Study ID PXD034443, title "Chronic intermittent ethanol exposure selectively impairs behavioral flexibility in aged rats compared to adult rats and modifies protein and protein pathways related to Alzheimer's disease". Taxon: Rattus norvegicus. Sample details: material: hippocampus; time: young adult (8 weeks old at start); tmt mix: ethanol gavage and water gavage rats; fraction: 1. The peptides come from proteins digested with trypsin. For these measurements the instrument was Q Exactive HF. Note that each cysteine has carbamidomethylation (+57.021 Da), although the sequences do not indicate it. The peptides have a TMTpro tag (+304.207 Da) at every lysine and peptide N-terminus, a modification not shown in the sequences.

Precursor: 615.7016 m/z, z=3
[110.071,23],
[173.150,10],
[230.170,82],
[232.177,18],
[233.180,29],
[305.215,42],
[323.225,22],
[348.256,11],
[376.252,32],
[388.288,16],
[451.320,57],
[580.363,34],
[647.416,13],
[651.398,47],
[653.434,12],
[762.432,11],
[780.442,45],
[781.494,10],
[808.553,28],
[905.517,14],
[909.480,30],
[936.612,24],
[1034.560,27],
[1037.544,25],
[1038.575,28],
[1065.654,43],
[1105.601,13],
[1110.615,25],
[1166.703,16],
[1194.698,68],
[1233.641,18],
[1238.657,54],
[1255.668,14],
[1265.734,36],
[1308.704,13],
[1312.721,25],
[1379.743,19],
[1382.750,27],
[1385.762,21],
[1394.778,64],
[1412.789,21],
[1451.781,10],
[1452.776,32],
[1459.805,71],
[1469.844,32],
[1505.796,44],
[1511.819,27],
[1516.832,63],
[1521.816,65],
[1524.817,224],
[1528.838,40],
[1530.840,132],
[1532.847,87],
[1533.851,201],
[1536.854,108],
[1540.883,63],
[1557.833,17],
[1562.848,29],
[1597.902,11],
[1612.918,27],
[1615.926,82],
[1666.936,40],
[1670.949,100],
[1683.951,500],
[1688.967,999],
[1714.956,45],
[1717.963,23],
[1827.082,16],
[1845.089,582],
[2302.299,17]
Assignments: 451.320 is y1 +K, 580.363 is y2 +E, 651.398 is y3 +A, 780.442 is y4 +E, 909.480 is y5 +E, 1037.544 is y6 +Q, 1469.844 is y7 +K, 376.252 is b1 +A, 808.553 is b2 +K, 936.612 is b3 +Q, 1065.654 is b4 +E, 1194.698 is b5 +E, 1265.734 is b6 +A, 1394.778 is b7 +E, 762.432 is y4-H2O, 348.256 is a1, 1166.703 is a5, 1845.089 is prec, 305.215 is whole tag
Best candidate: AKQEEAEK, probability 90%
Modifications: only the fixed ones
Calculated mass: 1844.0825 Da
Intensity explained: 25%
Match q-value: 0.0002
Species: Rattus norvegicus